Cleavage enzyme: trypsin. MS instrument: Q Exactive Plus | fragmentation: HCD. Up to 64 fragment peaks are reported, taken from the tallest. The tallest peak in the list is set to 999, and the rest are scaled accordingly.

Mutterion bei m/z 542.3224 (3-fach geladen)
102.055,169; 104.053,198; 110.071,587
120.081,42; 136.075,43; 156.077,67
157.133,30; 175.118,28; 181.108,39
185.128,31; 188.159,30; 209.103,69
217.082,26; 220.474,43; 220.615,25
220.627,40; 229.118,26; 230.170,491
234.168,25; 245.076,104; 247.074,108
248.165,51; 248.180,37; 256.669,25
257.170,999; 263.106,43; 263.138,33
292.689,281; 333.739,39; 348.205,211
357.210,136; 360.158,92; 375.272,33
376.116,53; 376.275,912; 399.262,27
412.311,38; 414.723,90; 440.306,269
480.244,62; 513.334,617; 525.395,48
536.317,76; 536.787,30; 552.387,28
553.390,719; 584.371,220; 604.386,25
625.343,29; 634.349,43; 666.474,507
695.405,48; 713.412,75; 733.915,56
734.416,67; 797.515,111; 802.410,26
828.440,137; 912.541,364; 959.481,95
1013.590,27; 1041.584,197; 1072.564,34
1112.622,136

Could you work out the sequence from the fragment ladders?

The neutral mass of the precursor (m/z 542.3224, 3+) is 1623.945 Da.

y series (read from the C-terminus; start 19.018, water plus a proton):
y1 376.275: +357.257 = K(+229.16)
y2 513.334: +137.059 = H
y3 584.371: +71.037 = A
y4 713.412: +129.041 = E
y5 828.440: +115.028 = D
y6 959.481: +131.041 = M
y7 1072.564: +113.083 = L/I
Delta mass, final y ion to intact peptide (MH+): 552.39 = an unread stretch

b ladder as read from the N-terminus, with a proton (1.007) as the base:
b2 440.306: +439.299 = tentatively L/I + P, after taking off the terminal +229.16, order unknown
b3 553.390: +113.084 = L/I
b4 666.474: +113.084 = L/I
b5 797.515: +131.041 = M
b6 912.541: +115.026 = D
b7 1041.584: +129.043 = E
b8 1112.622: +71.038 = A
Final b -> MH+ less water: 494.32 = tentatively H + K(+229.16), order unknown

Putting the steps together: (439.299 Da)LLMDEAHK(+229.16). This is not a full sequence. L is written for L/I.

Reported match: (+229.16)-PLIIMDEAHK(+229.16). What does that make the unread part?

(+229.16)-PL weighs 439.300, for the gap of 439.299.
Its calculated mass is 1623.942 Da, and the precursor gives 1623.945.

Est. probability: 99%
Matched peaks: {"376.28": "y1", "513.33": "y2", "257.17": "y2++", "584.37": "y3", "292.69": "y3++", "713.41": "y4", "357.21": "y4++", "828.44": "y5", "414.72": "y5++", "959.48": "y6", "480.24": "y6++", "1072.56": "y7", "536.79": "y7++", "440.31": "b2", "553.39": "b3", "666.47": "b4", "797.52": "b5", "912.54": "b6", "1041.58": "b7", "1112.62": "b8", "625.34": "b9++", "695.41": "y4-H2O", "348.21": "y4-H2O++", "412.31": "a2", "525.40": "a3", "1013.59": "a7", "536.32": "parent-H2O+++", "181.11": "int. AH-CO", "209.10": "int. AH", "217.08": "int. DE-CO", "245.08": "int. DE", "247.07": "int. MD", "360.16": "int. IMD", "376.12": "int. MDE", "102.06": "E immonium", "104.05": "M immonium", "110.07": "H immonium", "230.17": "tag ion"}